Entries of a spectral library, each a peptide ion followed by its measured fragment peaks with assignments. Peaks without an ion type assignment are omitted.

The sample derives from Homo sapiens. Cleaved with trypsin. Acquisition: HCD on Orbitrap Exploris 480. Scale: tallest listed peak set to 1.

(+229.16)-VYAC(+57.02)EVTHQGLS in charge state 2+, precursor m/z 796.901
110.071 (I=1.000) (H immonium)
852.411 (I=0.549) (b5)
230.170 (I=0.500) (cleaved tag)
1052.529 (I=0.361) (b7)
951.483 (I=0.336) (b6)
1034.522 (I=0.192) (b7-H2O)
563.341 (I=0.181) (b3)
329.239 (I=0.156) (b1)
723.369 (I=0.130) (b4)
301.243 (I=0.129) (a1)
492.301 (I=0.103) (b2)
266.125 (I=0.101) (HQ internal)
239.113 (I=0.092) (TH internal)
659.329 (I=0.059) (b9^2)
724.357 (I=0.059) (y7-NH3)
211.120 (I=0.057) (TH-CO internal)
P(correct): 0.99

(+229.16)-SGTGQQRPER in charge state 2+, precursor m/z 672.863
664.349 (I=1.000) (prec-NH3^2)
175.119 (I=0.340) (y1)
585.805 (I=0.232) (b9^2)
230.170 (I=0.220) (cleaved tag)
401.214 (I=0.198) (y3)
663.858 (I=0.180) (prec-H2O^2)
660.352 (I=0.144) (b5)
384.188 (I=0.128) (y3-NH3)
472.758 (I=0.127) (b7^2)
927.479 (I=0.115) (b7-NH3)
642.338 (I=0.068) (b5-H2O)
317.201 (I=0.066) (b1)
475.270 (I=0.063) (b3)
788.409 (I=0.063) (b6)
944.501 (I=0.049) (b7)
289.208 (I=0.045) (a1)
P(correct): 0.99

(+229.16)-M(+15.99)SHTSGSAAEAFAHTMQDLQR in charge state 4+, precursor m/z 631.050
110.071 (I=1.000) (H immonium)
120.081 (I=0.302) (F immonium)
892.437 (I=0.270) (y7 M+1)
891.431 (I=0.268) (y7)
230.170 (I=0.216) (cleaved tag)
416.261 (I=0.204) (y3)
175.119 (I=0.169) (y1)
1029.491 (I=0.160) (y19^2)
790.389 (I=0.158) (y6)
603.281 (I=0.147) (b10^2 M+1)
602.780 (I=0.127) (b10^2)
1028.497 (I=0.123) (y8)
506.247 (I=0.111) (y8-NH3^2)
659.335 (I=0.101) (y5)
301.153 (I=0.097) (b3^2)
400.238 (I=0.095) (b2-CH4SO)
537.298 (I=0.086) (b3-CH4SO)
458.214 (I=0.081) (b7-H2O^2)
494.736 (I=0.075) (b8-H2O^2 M+2)
601.301 (I=0.071) (b3)
531.289 (I=0.068) (y4)
1099.537 (I=0.066) (y9)
494.233 (I=0.066) (b8-H2O^2 M+1)
467.224 (I=0.065) (b7^2)
493.735 (I=0.061) (b8-H2O^2)
351.675 (I=0.060) (b4^2)
239.114 (I=0.055) (HT internal)
201.087 (I=0.054) (AE internal)
272.125 (I=0.053) (AAE internal)
502.734 (I=0.051) (b8^2)
209.104 (I=0.045) (AH internal)
638.294 (I=0.044) (b11^2)
464.237 (I=0.041) (b2)
529.247 (I=0.040) (b9-H2O^2)
219.113 (I=0.040) (AF internal)
424.206 (I=0.039) (b6^2 M+1)
514.753 (I=0.039) (y8^2)
423.702 (I=0.038) (b6^2)
1317.648 (I=0.037) (y11)
112.087 (I=0.035) (R-NH3 immonium)
343.162 (I=0.034) (AAEA internal)
875.419 (I=0.034) (y7-NH3 M+1)
143.082 (I=0.034) (AA internal)
550.268 (I=0.033) (y9^2)
286.151 (I=0.033) (y2-NH3)
377.209 (I=0.032) (b1)
158.092 (I=0.032) (y1-NH3)
874.412 (I=0.032) (y7-NH3)
159.076 (I=0.032) (SA internal)
1011.484 (I=0.032) (y8-NH3)
505.748 (I=0.031) (y8-H2O^2)
P(correct): 0.99

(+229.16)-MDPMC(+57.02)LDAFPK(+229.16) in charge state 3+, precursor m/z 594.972
473.329 (I=1.000) (y2)
120.081 (I=0.942) (F immonium)
376.276 (I=0.480) (y1)
704.332 (I=0.467) (b4)
230.170 (I=0.465) (cleaved tag)
476.235 (I=0.359) (b2)
133.042 (I=0.285) (C(cam) immonium)
573.293 (I=0.235) (b3)
1092.472 (I=0.191) (b7)
864.366 (I=0.188) (b5)
676.339 (I=0.159) (a4)
237.168 (I=0.150) (y2^2)
389.148 (I=0.145) (C(+57.02)LD internal)
620.401 (I=0.119) (y3)
836.368 (I=0.073) (a5)
229.120 (I=0.067) (LD internal)
P(correct): 0.99